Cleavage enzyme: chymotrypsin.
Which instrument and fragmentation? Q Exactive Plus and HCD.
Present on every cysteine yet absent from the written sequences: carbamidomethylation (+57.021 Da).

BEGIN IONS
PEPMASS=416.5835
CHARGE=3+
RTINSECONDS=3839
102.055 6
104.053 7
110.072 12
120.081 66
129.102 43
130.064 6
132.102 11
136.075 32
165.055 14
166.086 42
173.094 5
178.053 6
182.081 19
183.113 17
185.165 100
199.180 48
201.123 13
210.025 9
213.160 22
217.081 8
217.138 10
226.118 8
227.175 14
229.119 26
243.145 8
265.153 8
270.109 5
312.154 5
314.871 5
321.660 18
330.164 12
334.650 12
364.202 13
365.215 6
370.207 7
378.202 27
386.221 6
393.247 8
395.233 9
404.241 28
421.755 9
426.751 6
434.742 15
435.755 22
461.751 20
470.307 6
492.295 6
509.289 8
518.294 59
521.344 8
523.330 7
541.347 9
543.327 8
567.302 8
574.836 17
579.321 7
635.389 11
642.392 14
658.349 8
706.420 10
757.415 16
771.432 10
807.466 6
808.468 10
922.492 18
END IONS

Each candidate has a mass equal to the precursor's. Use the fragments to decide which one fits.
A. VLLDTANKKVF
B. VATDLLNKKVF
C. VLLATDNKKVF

Answer: A

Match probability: 99%
Peak labels: 166.086 y1; 265.153 y2; 393.247 y3; 521.344 y4; 635.389 y5; 706.420 y6; 807.466 y7; 404.241 y7(2+); 922.492 y8; 461.751 y8(2+); 518.294 y9(2+); 574.836 y10(2+); 213.160 b2; 492.295 b9(2+); 395.233 y7-H2O(2+); 509.289 y9-H2O(2+); 185.165 a2; 199.180 internal-LL-CO; 201.123 internal-LD-CO; 217.081 internal-DT; 227.175 internal-LL; 229.119 internal-LD; 243.145 internal-NK; 312.154 internal-LDT-H2O; 330.164 internal-LDT; 470.307 internal-NKKV; 120.081 F immonium